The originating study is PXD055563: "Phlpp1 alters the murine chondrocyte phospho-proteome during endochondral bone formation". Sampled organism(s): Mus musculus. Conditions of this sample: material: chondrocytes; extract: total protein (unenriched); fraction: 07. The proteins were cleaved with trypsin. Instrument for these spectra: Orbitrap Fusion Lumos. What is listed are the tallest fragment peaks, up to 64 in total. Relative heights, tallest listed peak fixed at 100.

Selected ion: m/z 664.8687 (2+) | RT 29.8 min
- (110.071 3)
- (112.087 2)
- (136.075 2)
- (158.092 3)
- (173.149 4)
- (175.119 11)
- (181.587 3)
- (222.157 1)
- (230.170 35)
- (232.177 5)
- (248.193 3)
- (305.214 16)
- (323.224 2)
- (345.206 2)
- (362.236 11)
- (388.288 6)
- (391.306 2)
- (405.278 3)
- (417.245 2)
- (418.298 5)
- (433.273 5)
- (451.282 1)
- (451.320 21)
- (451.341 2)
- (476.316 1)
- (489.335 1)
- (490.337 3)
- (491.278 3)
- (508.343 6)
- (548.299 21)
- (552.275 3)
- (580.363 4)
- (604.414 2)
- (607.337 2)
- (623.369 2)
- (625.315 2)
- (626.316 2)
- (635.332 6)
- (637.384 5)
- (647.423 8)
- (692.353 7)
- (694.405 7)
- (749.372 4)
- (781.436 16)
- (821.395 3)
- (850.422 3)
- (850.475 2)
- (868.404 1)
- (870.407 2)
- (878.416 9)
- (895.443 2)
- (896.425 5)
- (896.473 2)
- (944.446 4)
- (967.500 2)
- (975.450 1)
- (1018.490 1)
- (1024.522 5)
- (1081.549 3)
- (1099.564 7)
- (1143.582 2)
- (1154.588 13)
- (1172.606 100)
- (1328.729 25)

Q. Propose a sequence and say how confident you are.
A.
1. [TMTpro]-GADSGGEK[TMTpro] (near certain, 99%)

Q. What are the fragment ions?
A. 451.320 is y1; 580.363 is y2; 637.384 is y3; 694.405 is y4; 781.436 is y5; 967.500 is y7; 362.236 is b1; 433.273 is b2; 548.299 is b3; 635.332 is b4; 692.353 is b5; 749.372 is b6; 878.416 is b7; 405.278 is a2; 607.337 is a4; 850.422 is a7; 1328.729 is precursor; 305.214 is intact tag

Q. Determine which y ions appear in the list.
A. y1, y2, y3, y4, y5 and y7.

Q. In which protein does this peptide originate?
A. Protein PBDC1 (Pbdc1, Q9D0B6), residues 181 to 188.

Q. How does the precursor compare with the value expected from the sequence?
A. Theory gives m/z 664.8687; the error is then 0.0 ppm.

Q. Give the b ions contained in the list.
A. b1, b2, b3, b4, b5, b6 and b7.